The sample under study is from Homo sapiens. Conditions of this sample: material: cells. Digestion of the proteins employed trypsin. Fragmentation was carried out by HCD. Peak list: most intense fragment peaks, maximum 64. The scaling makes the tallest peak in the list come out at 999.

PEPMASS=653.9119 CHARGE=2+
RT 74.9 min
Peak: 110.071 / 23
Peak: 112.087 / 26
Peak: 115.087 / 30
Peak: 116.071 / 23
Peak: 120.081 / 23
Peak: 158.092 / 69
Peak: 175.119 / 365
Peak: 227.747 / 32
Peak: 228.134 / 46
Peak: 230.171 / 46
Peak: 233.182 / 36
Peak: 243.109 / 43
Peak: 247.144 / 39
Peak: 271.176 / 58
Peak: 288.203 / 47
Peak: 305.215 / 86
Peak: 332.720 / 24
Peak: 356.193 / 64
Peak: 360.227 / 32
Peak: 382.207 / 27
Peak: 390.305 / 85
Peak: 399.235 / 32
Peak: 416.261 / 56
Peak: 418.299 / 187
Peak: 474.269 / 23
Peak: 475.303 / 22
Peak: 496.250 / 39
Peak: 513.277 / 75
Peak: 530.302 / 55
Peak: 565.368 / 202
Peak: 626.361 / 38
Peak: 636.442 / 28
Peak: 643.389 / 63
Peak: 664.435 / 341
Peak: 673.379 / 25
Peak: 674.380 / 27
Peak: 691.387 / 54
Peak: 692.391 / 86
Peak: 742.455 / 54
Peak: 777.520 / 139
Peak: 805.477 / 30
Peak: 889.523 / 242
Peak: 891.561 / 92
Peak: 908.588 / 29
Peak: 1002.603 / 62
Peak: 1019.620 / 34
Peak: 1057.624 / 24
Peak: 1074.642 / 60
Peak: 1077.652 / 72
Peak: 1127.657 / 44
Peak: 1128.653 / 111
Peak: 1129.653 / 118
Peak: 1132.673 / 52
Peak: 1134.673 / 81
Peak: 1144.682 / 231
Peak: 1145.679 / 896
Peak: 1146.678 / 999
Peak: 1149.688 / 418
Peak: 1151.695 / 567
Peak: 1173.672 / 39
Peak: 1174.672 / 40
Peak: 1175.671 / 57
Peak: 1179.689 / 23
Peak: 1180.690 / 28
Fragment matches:
112.087	R-NH3 immonium
120.081	F immonium
158.092	y1-NH3
175.119	y1
271.176	y2-NH3
288.203	y2
305.215	intact tag
356.193	int. LNQ
360.227	int. FVL
390.305	a1
399.235	y3-NH3
416.261	y3
418.299	b1
474.269	int. FVLN
513.277	y4-NH3
530.302	y4
565.368	b2
626.361	y5-NH3
636.442	a3
643.389	y5
664.435	b3
742.455	y6
777.520	b4
889.523	y7
891.561	b5
1002.603	b6-NH3
1019.620	b6
First choice: (+304.21)-IFVLNQLR
Confidence: 0.99
Explained intensity: 36%
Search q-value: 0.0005
Taxon: Homo sapiens
Observed mass: 1305.809 Da